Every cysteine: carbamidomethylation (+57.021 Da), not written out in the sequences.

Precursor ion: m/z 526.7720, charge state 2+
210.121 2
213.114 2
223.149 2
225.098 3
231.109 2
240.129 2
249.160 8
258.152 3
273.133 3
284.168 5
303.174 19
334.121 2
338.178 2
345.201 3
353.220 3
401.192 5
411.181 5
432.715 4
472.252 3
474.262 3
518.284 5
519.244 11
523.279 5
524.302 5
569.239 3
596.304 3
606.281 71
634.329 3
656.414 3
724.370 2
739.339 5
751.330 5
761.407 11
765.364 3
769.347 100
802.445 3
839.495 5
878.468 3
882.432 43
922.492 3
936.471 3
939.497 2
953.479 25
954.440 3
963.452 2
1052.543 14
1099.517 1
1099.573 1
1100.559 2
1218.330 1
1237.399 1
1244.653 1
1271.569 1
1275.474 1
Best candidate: VAIYSTDGAR (prob. 99%)
Modifications: none
Intensity explained: 63%
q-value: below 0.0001
Precursor neutral mass: 1051.529 Da
Order not shown by the fragments: T6-D7, G8-R10
Labelled peaks: 303.17 y3; 519.24 y5; 606.28 y6; 769.35 y7; 882.43 y8; 953.48 y9; 751.33 y7-H2O; 432.72 y8-H2O++

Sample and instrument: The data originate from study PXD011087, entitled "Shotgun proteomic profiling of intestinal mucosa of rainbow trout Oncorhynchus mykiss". Sample: Oncorhynchus mykiss. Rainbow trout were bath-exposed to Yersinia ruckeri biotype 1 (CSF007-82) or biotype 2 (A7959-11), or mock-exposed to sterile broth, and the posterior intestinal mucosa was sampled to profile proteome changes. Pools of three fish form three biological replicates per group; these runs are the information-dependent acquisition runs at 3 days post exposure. The sample: material: posterior intestinal mucosa; treatment: Yersinia ruckeri biotype 2 (A7959-11) bath exposure; time: 3 days post exposure; extract: FASP tryptic digest. Digestion: trypsin. Which instrument? TripleTOF 5600.